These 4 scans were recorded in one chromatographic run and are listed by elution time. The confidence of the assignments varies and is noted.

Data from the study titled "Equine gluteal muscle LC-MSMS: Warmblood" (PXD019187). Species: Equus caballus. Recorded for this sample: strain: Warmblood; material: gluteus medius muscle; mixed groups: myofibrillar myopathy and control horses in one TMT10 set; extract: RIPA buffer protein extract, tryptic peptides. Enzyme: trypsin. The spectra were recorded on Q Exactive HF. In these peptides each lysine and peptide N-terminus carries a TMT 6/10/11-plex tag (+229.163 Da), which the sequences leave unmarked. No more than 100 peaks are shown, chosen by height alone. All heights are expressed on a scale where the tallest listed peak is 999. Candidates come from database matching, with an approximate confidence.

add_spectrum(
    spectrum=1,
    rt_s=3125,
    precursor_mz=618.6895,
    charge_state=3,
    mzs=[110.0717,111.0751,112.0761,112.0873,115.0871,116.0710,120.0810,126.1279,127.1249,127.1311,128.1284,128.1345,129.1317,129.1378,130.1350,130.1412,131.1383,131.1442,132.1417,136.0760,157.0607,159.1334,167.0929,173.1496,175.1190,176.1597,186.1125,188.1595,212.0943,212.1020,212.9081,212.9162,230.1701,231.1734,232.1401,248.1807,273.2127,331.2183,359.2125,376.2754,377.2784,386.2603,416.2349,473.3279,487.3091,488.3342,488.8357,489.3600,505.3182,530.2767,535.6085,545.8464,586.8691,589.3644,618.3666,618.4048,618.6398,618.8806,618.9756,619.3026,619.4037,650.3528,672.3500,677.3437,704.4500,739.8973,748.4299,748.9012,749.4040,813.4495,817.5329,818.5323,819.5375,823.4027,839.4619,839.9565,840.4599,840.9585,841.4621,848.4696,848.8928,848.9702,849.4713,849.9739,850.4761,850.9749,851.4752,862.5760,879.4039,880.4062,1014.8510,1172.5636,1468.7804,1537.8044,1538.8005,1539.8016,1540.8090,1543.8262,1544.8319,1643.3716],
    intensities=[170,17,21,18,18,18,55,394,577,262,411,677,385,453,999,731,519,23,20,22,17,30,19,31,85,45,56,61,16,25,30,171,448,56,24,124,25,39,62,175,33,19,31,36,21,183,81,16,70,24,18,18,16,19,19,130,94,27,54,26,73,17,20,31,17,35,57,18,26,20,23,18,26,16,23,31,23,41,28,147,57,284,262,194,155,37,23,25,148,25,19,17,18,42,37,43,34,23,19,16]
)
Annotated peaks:
130.1350 → tag reporter
130.1412 → tag reporter
128.1345 → tag reporter
127.1249 → tag reporter
131.1383 → tag reporter
129.1378 → tag reporter
230.1701 → whole tag
128.1284 → tag reporter
126.1279 → tag reporter
129.1317 → tag reporter
127.1311 → tag reporter
488.3342 → y(4)^2
376.2754 → y(1)
879.4039 → b(6)
488.8357 → y(4)^2 iso1
505.3182 → y(2)
359.2125 → b(1)
748.4299 → y(9)^2
231.1734 → whole tag iso1
120.0810 → Imm-F
331.2183 → a(1)
739.8973 → b(9)^2
377.2784 → y(1) iso1
416.2349 → b(2)
677.3437 → b(4)
880.4062 → b(6) iso1
862.5760 → y(3)
530.2767 → b(3)
131.1442 → tag reporter
487.3091 → y(2)-H2O
132.1417 → tag reporter iso1
589.3644 → y(6)^2
545.8464 → y(5)^2
Call: EGNFSDLKEK
ID confidence: 99%
Could also be: none in contention
Share of listed intensity explained: 68%; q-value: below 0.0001; Taxon: Equus caballus

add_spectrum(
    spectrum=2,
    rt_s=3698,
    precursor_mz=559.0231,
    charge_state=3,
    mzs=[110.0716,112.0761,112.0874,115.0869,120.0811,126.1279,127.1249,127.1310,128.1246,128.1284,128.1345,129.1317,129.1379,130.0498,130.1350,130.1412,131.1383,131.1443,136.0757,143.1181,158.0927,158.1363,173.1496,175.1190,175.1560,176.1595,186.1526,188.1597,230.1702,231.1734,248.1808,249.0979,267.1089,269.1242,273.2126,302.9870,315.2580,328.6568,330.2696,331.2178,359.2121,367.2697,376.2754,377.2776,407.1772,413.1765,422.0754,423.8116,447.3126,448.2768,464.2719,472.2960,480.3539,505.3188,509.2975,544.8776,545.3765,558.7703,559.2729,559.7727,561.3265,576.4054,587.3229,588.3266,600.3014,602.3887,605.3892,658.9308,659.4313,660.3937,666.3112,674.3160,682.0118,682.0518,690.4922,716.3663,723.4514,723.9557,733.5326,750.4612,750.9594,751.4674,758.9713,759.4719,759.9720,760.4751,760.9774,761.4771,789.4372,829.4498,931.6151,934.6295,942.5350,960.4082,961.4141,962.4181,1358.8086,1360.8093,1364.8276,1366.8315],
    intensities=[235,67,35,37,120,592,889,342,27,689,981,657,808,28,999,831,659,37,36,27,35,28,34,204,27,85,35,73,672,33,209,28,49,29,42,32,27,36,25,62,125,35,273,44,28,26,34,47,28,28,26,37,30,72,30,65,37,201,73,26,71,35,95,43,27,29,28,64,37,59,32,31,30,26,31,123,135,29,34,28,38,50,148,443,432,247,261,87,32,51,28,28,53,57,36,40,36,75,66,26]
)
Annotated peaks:
130.1350 → tag reporter
128.1345 → tag reporter
127.1249 → tag reporter
130.1412 → tag reporter
129.1379 → tag reporter
128.1284 → tag reporter
230.1702 → whole tag
131.1383 → tag reporter
129.1317 → tag reporter
126.1279 → tag reporter
127.1310 → tag reporter
376.2754 → y(1)
359.2121 → b(1)
505.3188 → y(2)
658.9308 → y(7)^2
331.2178 → a(1)
377.2776 → y(1) iso1
659.4313 → y(7)^2 iso1
472.2960 → b(2)
131.1443 → tag reporter
231.1734 → whole tag iso1
602.3887 → y(6)^2
128.1246 → tag reporter
Call: ELKLEVEK
ID confidence: 65%
Could also be: none in contention

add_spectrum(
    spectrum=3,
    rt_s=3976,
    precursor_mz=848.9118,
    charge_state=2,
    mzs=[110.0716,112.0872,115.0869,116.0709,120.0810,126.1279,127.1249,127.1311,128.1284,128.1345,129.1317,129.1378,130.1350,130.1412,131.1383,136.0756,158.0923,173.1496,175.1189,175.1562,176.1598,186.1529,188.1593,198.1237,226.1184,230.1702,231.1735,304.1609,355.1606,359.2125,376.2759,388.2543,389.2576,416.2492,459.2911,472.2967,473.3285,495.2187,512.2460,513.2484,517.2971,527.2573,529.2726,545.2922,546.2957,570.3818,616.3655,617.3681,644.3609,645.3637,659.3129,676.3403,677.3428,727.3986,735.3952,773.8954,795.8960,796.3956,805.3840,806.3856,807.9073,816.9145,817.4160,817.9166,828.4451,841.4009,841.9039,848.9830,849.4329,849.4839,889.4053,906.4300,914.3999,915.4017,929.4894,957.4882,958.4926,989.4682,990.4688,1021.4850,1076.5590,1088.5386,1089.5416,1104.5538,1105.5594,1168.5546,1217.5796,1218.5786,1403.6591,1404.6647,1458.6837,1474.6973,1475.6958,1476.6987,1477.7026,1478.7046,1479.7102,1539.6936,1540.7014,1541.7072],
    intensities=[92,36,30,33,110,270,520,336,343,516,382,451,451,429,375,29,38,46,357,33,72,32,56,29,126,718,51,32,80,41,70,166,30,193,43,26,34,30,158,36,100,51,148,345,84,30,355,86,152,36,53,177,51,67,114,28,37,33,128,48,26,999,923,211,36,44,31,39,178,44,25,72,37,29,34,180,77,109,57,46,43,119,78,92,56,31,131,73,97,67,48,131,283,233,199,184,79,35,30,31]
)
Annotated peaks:
816.9145 → parent-CH4SO^2
817.4160 → parent-CH4SO^2 iso1
230.1702 → whole tag
127.1249 → tag reporter
128.1345 → tag reporter
129.1378 → tag reporter
130.1350 → tag reporter
130.1412 → tag reporter
129.1317 → tag reporter
131.1383 → tag reporter
175.1189 → y(1)
616.3655 → a(3)
545.2922 → b(2)
128.1284 → tag reporter
127.1311 → tag reporter
126.1279 → tag reporter
817.9166 → parent-CH4SO^2 iso2
416.2492 → b(1)
957.4882 → b(6)-CH4SO
676.3403 → y(5)
388.2543 → a(1)
512.2460 → y(4)-NH3
644.3609 → b(3)
529.2726 → y(4)
1217.5796 → y(10)-CH4SO
805.3840 → y(6)
1088.5386 → y(9)-CH4SO
120.0810 → Imm-F
989.4682 → y(8)-CH4SO
517.2971 → a(2)
1104.5538 → b(7)-CH4SO
617.3681 → a(3) iso1
546.2957 → b(2) iso1
355.1606 → internal PQE
1089.5416 → y(9)-CH4SO iso1
958.4926 → b(6)-CH4SO iso1
1218.5786 → y(10)-CH4SO iso1
906.4300 → y(7)
727.3986 → b(4)-CH4SO
990.4688 → y(8)-CH4SO iso1
1105.5594 → b(7)-CH4SO iso1
659.3129 → y(5)-NH3
231.1735 → whole tag iso1
677.3428 → y(5) iso1
806.3856 → y(6) iso1
1021.4850 → b(6)
158.0923 → y(1)-NH3
112.0872 → Imm-R-NH3
513.2484 → y(4)-NH3 iso1
645.3637 → b(3) iso1
828.4451 → b(5)-CH4SO
304.1609 → y(2)
1168.5546 → b(7)
389.2576 → a(1) iso1
889.4053 → y(7)-NH3
Call: WEVM[Oxidation]TEFPQER
ID confidence: 90%
Could also be: none in contention
Share of listed intensity explained: 79%

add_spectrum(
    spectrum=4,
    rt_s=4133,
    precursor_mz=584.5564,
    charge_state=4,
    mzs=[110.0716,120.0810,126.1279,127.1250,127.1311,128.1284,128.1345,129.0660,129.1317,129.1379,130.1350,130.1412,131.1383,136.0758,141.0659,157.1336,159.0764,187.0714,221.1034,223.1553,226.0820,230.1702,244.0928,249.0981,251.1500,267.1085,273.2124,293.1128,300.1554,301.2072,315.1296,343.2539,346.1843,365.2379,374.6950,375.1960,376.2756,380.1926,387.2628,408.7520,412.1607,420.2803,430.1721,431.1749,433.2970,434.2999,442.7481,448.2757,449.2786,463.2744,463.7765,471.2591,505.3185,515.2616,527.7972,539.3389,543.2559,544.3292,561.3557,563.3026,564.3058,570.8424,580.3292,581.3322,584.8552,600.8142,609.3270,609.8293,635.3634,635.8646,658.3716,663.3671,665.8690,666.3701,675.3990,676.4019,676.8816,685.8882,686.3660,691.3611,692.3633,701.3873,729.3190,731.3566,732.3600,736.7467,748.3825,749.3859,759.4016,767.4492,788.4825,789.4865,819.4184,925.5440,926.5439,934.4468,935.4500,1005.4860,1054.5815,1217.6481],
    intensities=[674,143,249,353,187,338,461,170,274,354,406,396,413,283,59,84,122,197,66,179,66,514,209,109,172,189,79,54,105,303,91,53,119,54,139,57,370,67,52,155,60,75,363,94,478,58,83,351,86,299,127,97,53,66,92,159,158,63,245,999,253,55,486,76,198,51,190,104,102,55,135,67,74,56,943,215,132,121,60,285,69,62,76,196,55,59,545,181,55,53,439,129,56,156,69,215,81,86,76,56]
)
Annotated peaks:
748.3825 → y(6)
230.1702 → whole tag
128.1345 → tag reporter
131.1383 → tag reporter
130.1350 → tag reporter
130.1412 → tag reporter
129.1379 → tag reporter
127.1250 → tag reporter
128.1284 → tag reporter
129.1317 → tag reporter
126.1279 → tag reporter
731.3566 → y(6)-NH3
609.3270 → y(11)^2
127.1311 → tag reporter
749.3859 → y(6) iso1
120.0810 → Imm-F
374.6950 → y(6)^2
609.8293 → y(11)^2 iso1
1054.5815 → b(9)-CH4SO
375.1960 → y(6)^2 iso1
819.4184 → y(7)
1217.6481 → b(10)
732.3600 → y(6)-NH3 iso1
600.8142 → y(11)-NH3^2
Call: WAAGLM[Oxidation]SGVVEAVALSPFER
ID confidence: 25%
Could also be: IETMNESWNALAAPSDK, 10%